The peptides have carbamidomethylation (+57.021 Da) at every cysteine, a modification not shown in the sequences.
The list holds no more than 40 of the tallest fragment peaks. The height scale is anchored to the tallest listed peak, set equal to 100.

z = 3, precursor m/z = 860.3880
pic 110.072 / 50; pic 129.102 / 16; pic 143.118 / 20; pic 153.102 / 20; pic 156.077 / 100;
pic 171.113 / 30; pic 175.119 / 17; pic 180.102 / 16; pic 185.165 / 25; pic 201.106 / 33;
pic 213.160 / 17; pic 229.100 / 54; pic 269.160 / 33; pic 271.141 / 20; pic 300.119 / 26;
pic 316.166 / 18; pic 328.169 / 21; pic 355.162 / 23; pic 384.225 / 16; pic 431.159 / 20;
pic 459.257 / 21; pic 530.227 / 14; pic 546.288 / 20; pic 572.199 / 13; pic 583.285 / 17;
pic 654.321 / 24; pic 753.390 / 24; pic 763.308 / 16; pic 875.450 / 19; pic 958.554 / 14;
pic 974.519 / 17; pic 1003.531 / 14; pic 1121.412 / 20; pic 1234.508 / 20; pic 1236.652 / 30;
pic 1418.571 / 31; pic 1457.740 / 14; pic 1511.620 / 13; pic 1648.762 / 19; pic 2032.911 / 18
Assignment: SDPMVQCINEESGEHIVAGAGELH (90%)
Theoretical neutral mass: 2578.1428 Da
Matched intensity: 40%
Cleavages seen: 10 of 23
Residues the ladder does not order: S1-P3, Q6-I8, N9-E14, H15-I16, G19-E22
Assigned peaks: H immonium 110.072, y1 156.077, y2 269.160, b3 300.119, int. PMV 328.169, b4 431.159, b5 530.227, y6 583.285, y7 654.321, y8 753.390, y10 1003.531, y16 1648.762, y19-NH3 2032.911

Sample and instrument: Species listed for the study: Spodoptera frugiperda and Trichoplusia ni. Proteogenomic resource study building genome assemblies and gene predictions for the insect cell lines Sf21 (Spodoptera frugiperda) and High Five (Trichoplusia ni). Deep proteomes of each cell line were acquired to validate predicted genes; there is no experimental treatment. Sample details: strain: Sf21; material: cells; extract: tryptic peptides, high pH reversed-phase prefractionated; method: MaxQuant Andromeda peak list, HCD FTMS. Peptides were produced with trypsin as the protease. The peak lists were processed by MaxQuant, which moves fragments of known charge to their 1+ m/z.